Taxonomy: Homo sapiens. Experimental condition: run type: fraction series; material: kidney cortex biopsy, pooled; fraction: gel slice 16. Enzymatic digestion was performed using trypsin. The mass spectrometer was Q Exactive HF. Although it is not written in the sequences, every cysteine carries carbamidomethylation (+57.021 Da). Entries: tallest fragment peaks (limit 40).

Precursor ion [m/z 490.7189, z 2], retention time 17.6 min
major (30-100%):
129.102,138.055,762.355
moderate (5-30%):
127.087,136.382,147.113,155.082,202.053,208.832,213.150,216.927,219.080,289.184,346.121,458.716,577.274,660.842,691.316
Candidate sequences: {"AM[Oxidation]ANCQAAK": "99%"}
PTMs: oxidation on M2
Chemical formula: C37H65N13O14S2
Precursor error: +1.7 ppm
Bonds covered: 5 of 8
Species: Homo sapiens
Order not shown by the fragments: A1-M2, C5-Q6
Peak identities:
y_1-H2O 129.10
y_1 147.11
b_2-CH4SO 155.08
b_2 219.08
y_3 289.18
p-CH4SO++ 458.72
y_5 577.27
y_6 691.32
y_7 762.36